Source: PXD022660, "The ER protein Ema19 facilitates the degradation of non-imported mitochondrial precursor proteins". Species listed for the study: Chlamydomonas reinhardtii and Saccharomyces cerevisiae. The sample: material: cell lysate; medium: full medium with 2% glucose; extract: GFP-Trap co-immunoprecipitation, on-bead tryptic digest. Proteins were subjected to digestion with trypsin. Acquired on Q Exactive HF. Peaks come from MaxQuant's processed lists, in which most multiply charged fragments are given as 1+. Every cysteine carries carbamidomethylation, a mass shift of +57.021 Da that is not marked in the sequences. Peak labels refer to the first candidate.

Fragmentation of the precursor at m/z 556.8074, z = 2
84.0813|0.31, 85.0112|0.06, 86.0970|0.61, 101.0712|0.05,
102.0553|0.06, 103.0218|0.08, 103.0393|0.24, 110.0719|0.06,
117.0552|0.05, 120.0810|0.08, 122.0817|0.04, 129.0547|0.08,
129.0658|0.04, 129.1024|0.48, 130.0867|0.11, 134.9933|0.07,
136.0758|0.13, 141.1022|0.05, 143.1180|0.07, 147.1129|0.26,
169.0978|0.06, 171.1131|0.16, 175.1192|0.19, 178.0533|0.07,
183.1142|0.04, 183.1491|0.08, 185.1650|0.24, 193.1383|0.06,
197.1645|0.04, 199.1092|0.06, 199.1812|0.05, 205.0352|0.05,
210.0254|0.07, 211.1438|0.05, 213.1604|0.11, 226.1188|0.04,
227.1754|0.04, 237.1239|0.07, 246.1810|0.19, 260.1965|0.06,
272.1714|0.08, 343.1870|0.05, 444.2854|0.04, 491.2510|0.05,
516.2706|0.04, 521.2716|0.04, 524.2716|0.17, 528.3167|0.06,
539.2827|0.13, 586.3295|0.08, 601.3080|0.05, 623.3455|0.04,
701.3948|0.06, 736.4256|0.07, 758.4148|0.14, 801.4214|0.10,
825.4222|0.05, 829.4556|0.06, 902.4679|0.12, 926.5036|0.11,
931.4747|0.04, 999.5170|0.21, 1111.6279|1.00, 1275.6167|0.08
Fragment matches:
| m/z | ion |
|---|---|
| 175.1192 | y1 |
| 272.1714 | y2 |
| 586.3295 | y5 |
| 801.4214 | y7 |
| 902.4679 | y8 |
| 999.5170 | y9 |
| 211.1438 | b2 |
| 183.1491 | a2 |
| 86.0970 | immonium L/I |
| 101.0712 | immonium Q |
Sequence: LPTSQSNIPR (0.99)
PTMs: none; Protein: Serine/threonine-protein kinase CLA4 (CLA4, P48562); Observed mass: 1111.600 Da; Order not shown by the fragments: S4-Q5, S6-I8